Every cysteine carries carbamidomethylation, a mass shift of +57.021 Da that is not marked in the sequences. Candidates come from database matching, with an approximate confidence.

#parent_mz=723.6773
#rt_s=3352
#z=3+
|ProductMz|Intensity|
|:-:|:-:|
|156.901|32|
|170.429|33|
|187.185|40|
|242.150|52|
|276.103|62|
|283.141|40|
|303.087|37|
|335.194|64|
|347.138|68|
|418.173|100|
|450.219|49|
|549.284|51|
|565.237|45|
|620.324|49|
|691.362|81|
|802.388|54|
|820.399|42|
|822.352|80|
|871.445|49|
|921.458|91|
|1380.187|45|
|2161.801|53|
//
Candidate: M[Oxidation]QAAFEQLQGQTEAAVDTSK
Conf.: high, 99%
Elemental formula: C90H145N25O35S | Monoisotopic mass: 2168.0056 Da | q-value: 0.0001
Ion assignments: 242.150 = QL internal, 276.103 = b2, 283.141 = b3-CH4SO, 335.194 = y3, 347.138 = b3, 418.173 = b4, 450.219 = y4, 549.284 = y5, 565.237 = b5, 620.324 = y6, 691.362 = y7, 802.388 = y8-H2O, 820.399 = y8, 822.352 = b7, 921.458 = y9

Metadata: Protein digestion was performed with trypsin. Instrument used: Q Exactive. Fragmentation used: HCD.